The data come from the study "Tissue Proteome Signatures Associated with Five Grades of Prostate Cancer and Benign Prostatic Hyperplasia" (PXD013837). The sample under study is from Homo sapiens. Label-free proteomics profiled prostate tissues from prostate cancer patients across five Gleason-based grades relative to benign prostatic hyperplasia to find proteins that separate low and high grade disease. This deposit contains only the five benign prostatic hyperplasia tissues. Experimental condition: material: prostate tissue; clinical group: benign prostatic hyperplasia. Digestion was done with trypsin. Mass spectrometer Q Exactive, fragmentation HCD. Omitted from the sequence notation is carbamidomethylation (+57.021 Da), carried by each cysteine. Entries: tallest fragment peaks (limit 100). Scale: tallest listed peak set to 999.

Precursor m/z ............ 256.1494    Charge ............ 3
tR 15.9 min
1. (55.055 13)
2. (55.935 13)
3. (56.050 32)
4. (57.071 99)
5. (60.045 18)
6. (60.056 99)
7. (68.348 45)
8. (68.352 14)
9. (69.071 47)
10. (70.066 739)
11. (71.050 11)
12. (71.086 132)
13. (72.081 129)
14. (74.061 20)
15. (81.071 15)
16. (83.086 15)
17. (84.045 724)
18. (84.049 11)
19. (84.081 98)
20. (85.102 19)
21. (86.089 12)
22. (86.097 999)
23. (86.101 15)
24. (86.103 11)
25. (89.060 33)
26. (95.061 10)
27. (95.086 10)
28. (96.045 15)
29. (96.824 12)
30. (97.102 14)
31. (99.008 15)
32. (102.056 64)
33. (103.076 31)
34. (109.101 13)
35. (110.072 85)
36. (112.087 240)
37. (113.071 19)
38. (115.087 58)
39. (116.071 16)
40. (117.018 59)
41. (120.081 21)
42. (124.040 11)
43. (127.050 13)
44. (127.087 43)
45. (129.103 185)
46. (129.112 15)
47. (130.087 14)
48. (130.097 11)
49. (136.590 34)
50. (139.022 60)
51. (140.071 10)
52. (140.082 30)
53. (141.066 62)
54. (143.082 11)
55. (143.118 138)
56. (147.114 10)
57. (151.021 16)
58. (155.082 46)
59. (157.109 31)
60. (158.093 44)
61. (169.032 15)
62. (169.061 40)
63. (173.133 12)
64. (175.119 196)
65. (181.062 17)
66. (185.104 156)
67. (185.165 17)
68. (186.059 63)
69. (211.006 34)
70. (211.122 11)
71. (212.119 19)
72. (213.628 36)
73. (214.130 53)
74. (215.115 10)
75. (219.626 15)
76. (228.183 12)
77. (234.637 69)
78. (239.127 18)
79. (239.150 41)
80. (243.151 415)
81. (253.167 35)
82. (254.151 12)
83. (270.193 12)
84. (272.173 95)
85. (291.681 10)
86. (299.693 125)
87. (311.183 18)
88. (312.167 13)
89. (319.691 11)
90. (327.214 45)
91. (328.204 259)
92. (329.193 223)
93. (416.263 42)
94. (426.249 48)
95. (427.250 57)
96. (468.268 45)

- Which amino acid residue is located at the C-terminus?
  Arginine, symbol R.

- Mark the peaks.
  175.119 → y1
272.173 → y2
136.590 → y2^2
329.193 → y3
426.249 → y4
213.628 → y4^2
219.626 → b4^2
157.109 → y1-H2O
158.093 → y1-NH3
311.183 → y3-H2O
312.167 → y3-NH3
129.112 → a1
60.045 → imm S
70.066 → imm P
112.087 → imm R-NH3

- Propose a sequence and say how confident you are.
  RPSPGPR
How sure: strong
Other contenders: none

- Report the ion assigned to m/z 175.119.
  mz=175.119; ion=y1; description=the last residue (R), charge 1+

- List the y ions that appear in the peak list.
  y1, y2, y3 and y4.

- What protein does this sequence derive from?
  Katanin p60 ATPase-containing subunit A1 (KATNA1, O75449), residues 107 to 113.